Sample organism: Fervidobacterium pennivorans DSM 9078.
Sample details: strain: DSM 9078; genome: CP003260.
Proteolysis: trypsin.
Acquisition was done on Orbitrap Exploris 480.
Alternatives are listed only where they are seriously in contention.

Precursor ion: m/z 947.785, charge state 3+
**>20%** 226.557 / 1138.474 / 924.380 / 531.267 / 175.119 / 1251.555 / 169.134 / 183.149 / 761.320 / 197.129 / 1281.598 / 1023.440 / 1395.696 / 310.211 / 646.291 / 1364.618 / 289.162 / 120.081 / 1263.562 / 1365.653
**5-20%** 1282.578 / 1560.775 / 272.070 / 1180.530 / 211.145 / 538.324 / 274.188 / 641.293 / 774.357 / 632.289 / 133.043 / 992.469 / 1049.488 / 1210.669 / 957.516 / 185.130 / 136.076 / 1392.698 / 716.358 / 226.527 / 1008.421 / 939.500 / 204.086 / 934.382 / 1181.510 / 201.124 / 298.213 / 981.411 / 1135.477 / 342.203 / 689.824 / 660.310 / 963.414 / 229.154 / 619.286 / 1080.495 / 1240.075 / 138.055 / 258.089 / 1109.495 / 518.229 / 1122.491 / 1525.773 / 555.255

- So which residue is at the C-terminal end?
  R (arginine).

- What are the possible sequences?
  1) ATQSAKEFEGMTPVLIDVYDQNDNR	high, 99%

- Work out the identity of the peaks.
  120.081 imm F; 136.076 imm Y; 169.134 int PV-CO; 175.119 y1; 197.129 int PV; 289.162 y2; 310.211 int PVL; 342.203 int LID; 518.229 y4; 538.324 int PVLID; 632.289 b12-H2O 2+; 641.293 b12 2+; 646.291 y5; 689.824 b13 2+; 716.358 b7; 761.320 y6; 924.380 y7; 992.469 b9; 1023.440 y8; 1049.488 b10; 1138.474 y9; 1180.530 b11; 1251.555 y10; 1263.562 b12-H2O; 1560.775 y13

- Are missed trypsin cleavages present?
  The missed-cleavage count is 1, with no cut after K6.